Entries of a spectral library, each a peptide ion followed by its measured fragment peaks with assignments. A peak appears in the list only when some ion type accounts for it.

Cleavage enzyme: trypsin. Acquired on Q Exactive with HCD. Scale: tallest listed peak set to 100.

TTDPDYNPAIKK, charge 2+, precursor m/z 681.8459
129.102   95 [y1-H2O]
130.086   73 [y1-NH3]
136.076   18 [immonium Y]
147.113   34 [y1]
169.097   16 [internal PA]
175.108   51 [a2]
185.092   100 [b2-H2O]
203.102   35 [b2]
212.103   9 [internal NP]
213.087   41 [internal DP]
242.186   8 [internal IK]
275.207   30 [y2]
282.181   10 [internal PAI]
283.139   8 [internal NPA]
300.119   43 [b3-H2O]
318.129   14 [b3]
328.114   16 [internal DPD]
376.150   8 [internal PDY]
388.291   8 [y3]
410.276   8 [internal PAIK]
490.193   19 [internal PDYN]
523.287   75 [y9++]
556.381   38 [y5]
580.800   11 [y10++]
658.283   10 [internal PDYNPA]
670.424   13 [y6]
833.487   23 [y7]
948.513   16 [y8]
1045.566   42 [y9]
1160.595   11 [y10]
Reliability: highly likely

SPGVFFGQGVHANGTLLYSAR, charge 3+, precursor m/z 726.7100
155.081   35 [internal PG]
157.097   53 [a2]
175.119   27 [y1]
185.092   46 [b2]
186.087   8 [internal GQ]
197.129   9 [internal TL-H2O]
209.103   13 [internal HA]
215.139   17 [internal TL]
224.103   22 [b3-H2O]
242.113   100 [b3]
254.150   25 [internal PGV]
313.186   60 [a4]
323.171   11 [b4-H2O]
333.188   12 [y3]
341.181   20 [b4]
496.251   12 [y4]
601.817   18 [y11++]
609.335   9 [y5]
772.402   15 [y15++]
845.937   15 [y16++]
846.440   18 [y16++ isotope]
880.487   10 [y8]
919.469   19 [y17++]
919.971   32 [y17++ isotope]
994.531   31 [y9]
1065.568   42 [y10]
1202.628   34 [y11]
1358.711   9 [y13]
Reliability: almost certain